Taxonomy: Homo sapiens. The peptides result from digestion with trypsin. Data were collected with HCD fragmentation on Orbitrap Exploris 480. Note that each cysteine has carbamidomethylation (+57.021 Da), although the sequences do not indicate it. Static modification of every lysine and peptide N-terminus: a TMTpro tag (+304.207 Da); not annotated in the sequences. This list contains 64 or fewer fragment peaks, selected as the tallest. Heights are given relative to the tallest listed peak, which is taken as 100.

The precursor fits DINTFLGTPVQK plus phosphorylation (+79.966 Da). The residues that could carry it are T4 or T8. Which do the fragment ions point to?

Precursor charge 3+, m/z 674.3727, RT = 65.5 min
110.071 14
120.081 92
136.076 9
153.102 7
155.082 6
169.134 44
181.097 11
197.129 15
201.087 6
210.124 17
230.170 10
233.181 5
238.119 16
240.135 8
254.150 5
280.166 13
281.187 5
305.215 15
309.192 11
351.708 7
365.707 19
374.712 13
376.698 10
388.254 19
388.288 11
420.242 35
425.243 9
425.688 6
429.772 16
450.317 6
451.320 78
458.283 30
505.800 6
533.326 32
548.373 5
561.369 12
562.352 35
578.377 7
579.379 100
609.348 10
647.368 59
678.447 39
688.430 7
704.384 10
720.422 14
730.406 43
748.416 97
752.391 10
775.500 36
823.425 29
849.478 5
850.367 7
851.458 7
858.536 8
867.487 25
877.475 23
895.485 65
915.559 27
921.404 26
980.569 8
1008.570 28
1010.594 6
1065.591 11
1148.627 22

Compatible with b4 at 748.416, b5 at 895.485 and b6 at 1008.570: T8. Not compatible: T4. The peptide is DINTFLGT(ph)PVQK, with the modification on T8.

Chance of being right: 0.99
Labelled peaks: 451.320 -> y1, 579.379 -> y2, 678.447 -> y3, 775.500 -> y4, 388.254 -> y4++, 420.242 -> b1, 533.326 -> b2, 647.368 -> b3, 748.416 -> b4, 895.485 -> b5, 1008.570 -> b6, 1065.591 -> b7, 561.369 -> y2-H2O, 562.352 -> y2-NH3, 858.536 -> y5-H3PO4, 429.772 -> y5-H3PO4++, 915.559 -> y6-H3PO4, 458.283 -> y6-H3PO4++, 730.406 -> b4-H2O, 877.475 -> b5-H2O, 1148.627 -> b8-H3PO4, 720.422 -> a4, 867.487 -> a5, 980.569 -> a6, 169.134 -> int. PV-CO, 197.129 -> int. PV, 120.081 -> imm(F), 305.215 -> intact tag